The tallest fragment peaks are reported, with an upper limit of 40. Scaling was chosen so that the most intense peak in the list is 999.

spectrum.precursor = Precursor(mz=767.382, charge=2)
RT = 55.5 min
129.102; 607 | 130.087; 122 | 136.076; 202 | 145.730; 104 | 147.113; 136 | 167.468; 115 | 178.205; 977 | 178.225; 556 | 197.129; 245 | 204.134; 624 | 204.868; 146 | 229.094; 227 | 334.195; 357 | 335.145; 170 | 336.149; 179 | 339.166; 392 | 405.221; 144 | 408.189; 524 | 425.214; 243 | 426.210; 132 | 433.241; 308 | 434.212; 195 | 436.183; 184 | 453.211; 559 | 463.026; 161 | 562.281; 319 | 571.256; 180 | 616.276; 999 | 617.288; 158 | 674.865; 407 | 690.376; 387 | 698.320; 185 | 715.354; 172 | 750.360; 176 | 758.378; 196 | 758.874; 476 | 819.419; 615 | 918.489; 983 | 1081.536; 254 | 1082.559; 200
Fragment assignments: 147.11 is y1 +K, 204.13 is y2 +G, 433.24 is y4 +TQ, 562.28 is y5 +E, 690.38 is y6 +K, 819.42 is y7 +E, 918.49 is y8 +V, 1081.54 is y9 +Y, 339.17 is b3 +(pyro)-QIN, 453.21 is b4 +N, 616.28 is b5 +Y, 129.10 is y1-H2O, 130.09 is y1-NH3, 436.18 is b4-NH3, 698.32 is b6-NH3, 197.13 is a2, 425.21 is a4, 758.38 is prec-H2O(2+), 758.87 is prec-NH3(2+), 229.09 is internal NN, 136.08 is Imm-Y
Proposed peptides: {"(pyro)-QINNYVEKETQGK": "99%"}
Molecular formula: C66H104N18O24; Theoretical neutral mass: 1532.7471 Da; Explained intensity: 62%; Bond coverage: 9 of 12; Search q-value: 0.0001; Measured neutral mass: 1532.749 Da; Residues whose order the peaks leave open: Q1-N3, T10-Q11

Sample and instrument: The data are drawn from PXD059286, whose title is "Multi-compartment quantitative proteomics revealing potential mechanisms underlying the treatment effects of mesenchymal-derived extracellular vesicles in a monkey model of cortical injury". Species sampled: Macaca mulatta. Aged female rhesus monkeys received a cortical injury to the hand area of primary motor cortex and were given intravenous vehicle (PBS) or mesenchymal stromal cell-derived extracellular vesicles; brain tissue, CSF and plasma proteomes were profiled over time. These runs are depleted plasma collected 14 days after injury, before the second infusion, from six monkeys. Proteolysis was carried out with trypsin. The measurements used Orbitrap Fusion Lumos as the mass spectrometer and HCD for fragmentation.